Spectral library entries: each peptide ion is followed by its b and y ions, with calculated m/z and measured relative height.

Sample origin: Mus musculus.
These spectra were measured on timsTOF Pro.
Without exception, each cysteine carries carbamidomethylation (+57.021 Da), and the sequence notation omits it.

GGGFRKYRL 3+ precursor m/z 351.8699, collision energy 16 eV
368.2348	30	y5^2
441.7690	35	y6^2
451.2664	56	y3
461.7539	8	b8^2
470.2798	100	y7^2
475.2412	19	b5
498.7905	54	y8^2
579.3613	20	y4

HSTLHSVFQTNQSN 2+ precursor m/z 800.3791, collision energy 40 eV
348.1514	85	y3
439.2299	94	b4
462.1943	13	y4
576.2889	34	b5
663.3209	56	b6
691.3005	100	y6
762.3893	13	b7
838.3690	41	y7
909.4577	85	b8
1037.5164	34	b9

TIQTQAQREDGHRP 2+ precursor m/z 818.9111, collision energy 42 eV
343.1976	50	b3
466.2521	100	y4
581.2791	59	y5
710.3217	60	y6
771.3995	56	b7
994.4813	30	y8
1056.5432	49	b9

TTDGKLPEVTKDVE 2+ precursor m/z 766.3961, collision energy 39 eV
375.1510	29	b4
490.2508	24	y4
503.2460	29	b5
591.2985	23	y5
616.3301	78	b6
690.3668	32	y6
819.4094	24	y7
842.4254	12	b8
916.4622	100	y8
941.4938	21	b9
1029.5463	32	y9
1042.5415	23	b10

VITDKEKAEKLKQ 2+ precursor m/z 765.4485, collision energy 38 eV
314.2074	100	b3
388.2554	56	y3
429.2344	67	b4
516.3504	90	y4
557.3293	64	b5
645.3930	50	y5
686.3719	96	b6
716.4301	71	y6
814.4669	25	b7
844.5251	86	y7
885.5040	29	b8
973.5677	66	y8
1014.5466	67	b9
1101.6626	29	y9

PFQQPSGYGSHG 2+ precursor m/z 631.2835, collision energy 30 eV
357.1517	64	y4
373.1870	94	b3
501.2456	40	b4
520.2150	61	y5
577.2365	40	y6
664.2686	44	y7
685.3304	44	b6
761.3213	79	y8
889.3799	56	y9
905.4152	8	b8
1017.4385	100	y10

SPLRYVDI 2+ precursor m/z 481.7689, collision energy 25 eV
298.1761	15	b3
346.1973	3	y3
454.2773	21	b4
509.2606	11	y4
617.3406	70	b5
665.3617	58	y5
716.4090	98	b6
778.4457	60	y6
831.4359	100	b7
875.4985	22	y7

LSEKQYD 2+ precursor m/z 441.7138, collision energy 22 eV
297.1081	83	y2
425.1667	60	y3
553.2617	94	y4
682.3043	27	y5
749.3828	100	b6
769.3363	61	y6

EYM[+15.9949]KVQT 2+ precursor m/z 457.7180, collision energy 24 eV
347.1925	62	y3
475.2875	70	y4
622.3229	68	y5
667.3120	100	b5
785.3862	36	y6
795.3705	22	b6

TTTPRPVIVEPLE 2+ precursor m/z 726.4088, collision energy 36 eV
358.1973	48	y3
487.2399	100	y4
557.3042	54	b5
753.4254	39	b7
866.5095	42	b8
965.5778	48	b9
1094.6205	71	b10

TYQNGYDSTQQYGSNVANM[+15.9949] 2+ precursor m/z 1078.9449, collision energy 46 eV
351.1333	61	y3
393.1768	58	b3
450.2017	20	y4
507.2198	58	b4
564.2413	77	b5
564.2446	71	y5
651.2767	34	y6
708.2981	100	y7
727.3046	49	b6
842.3315	42	b7
871.3615	55	y8
929.3635	18	b8
999.4200	55	y9
1030.4113	51	b9